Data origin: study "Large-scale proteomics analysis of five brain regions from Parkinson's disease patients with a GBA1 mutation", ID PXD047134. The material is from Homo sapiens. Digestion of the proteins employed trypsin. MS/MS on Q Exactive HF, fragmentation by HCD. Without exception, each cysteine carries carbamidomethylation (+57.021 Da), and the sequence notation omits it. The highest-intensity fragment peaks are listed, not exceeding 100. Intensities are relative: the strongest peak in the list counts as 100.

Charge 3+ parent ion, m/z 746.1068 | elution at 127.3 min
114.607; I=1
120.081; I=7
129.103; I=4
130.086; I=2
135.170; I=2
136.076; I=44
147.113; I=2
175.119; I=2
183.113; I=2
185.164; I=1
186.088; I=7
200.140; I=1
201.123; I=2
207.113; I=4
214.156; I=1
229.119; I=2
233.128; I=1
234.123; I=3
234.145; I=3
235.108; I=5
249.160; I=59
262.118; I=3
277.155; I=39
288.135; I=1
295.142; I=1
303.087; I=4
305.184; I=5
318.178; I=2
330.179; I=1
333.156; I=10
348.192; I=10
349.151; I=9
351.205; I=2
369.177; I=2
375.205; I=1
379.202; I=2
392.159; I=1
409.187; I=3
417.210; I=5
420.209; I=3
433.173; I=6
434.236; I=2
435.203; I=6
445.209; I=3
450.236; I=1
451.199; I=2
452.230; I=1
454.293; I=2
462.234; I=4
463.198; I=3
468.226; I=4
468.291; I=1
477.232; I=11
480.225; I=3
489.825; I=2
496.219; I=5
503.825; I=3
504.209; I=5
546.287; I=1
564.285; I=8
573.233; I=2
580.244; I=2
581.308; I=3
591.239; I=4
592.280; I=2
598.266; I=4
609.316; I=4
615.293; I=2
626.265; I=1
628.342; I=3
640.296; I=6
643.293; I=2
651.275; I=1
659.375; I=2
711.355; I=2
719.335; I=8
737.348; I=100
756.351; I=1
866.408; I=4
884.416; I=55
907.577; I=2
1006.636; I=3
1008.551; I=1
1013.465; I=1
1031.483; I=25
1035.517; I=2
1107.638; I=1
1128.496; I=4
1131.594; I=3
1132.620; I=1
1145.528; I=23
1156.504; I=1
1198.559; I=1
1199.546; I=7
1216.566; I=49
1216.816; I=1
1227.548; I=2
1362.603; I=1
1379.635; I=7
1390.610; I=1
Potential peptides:
1) IKDRLPLAVVGSNTIIEVNGK, 0.90
Modified residues: none | Mass error: +1.6 ppm | Taxon: Homo sapiens | Stretches of unproven order: I1-A8, G11-I15, E17-V18, N19-G20
Peak labels: 129.103 = y1-H2O | 130.086 = y1-NH3 | 147.113 = y1 | 305.184 = b5-NH3 2+ | 318.178 = y3 | 454.293 = b8 2+ | 503.825 = b9 2+ | 546.287 = y5 | 659.375 = y6 | 907.577 = b8 | 1006.636 = b9 | 1131.594 = y11
Apparently also in the isolation window: IYANFFPYGDASK/2 at m/z 746.86, with 234.145 = y2 | 277.155 = b2 | 348.192 = b3 | 420.209 = y4 | 462.234 = b4 | 477.232 = y5 | 640.296 = y6 | 737.348 = y7 | 884.416 = y8 | 1031.483 = y9 | 1145.528 = y10 | 1216.566 = y11 | 1379.635 = y12